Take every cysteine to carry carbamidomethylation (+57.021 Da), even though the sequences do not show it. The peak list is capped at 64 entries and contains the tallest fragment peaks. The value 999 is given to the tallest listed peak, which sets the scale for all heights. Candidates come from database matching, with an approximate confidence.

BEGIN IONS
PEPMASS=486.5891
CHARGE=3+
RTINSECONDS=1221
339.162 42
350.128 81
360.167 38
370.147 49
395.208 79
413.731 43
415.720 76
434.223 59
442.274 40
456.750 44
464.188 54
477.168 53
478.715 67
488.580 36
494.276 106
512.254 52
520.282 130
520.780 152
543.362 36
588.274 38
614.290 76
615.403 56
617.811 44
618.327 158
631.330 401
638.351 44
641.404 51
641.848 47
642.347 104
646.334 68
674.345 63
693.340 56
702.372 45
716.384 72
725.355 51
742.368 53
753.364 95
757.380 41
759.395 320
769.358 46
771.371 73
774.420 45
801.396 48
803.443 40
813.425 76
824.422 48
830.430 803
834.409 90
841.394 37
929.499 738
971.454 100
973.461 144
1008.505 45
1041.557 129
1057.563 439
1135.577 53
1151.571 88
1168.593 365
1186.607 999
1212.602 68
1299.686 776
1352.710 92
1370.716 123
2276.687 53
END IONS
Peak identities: 395.208 = y3, 415.720 = y7^2, 456.750 = y8-NH3^2, 494.276 = y4, 520.780 = y9-NH3^2, 631.330 = y5, 742.368 = y6-NH3, 759.395 = y6, 830.430 = y7, 929.499 = y8, 1057.563 = y9, 1168.593 = y10-H2O, 1186.607 = y10, 1299.686 = y11, 1352.710 = y12-H2O, 1370.716 = y12
Proposed sequence: SAIEQVAQHVGYR, 99%
Matched intensity: 64%
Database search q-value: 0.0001
Observed mass: 1456.745 Da
Residues the ladder does not order: G11-R13

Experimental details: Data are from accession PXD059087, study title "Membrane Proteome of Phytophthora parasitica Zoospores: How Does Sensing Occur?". Organism(s): Phytophthora nicotianae. The sample: material: zoospore flagella membrane fraction; time: zoospore stage; medium: V8 liquid medium, then 2% water agar for 7 days, zoospores released in water; extract: membrane-enriched (Mem-PER), SDS-PAGE gel band in-gel tryptic digest. Digested with trypsin. Spectra were acquired on timsTOF Pro.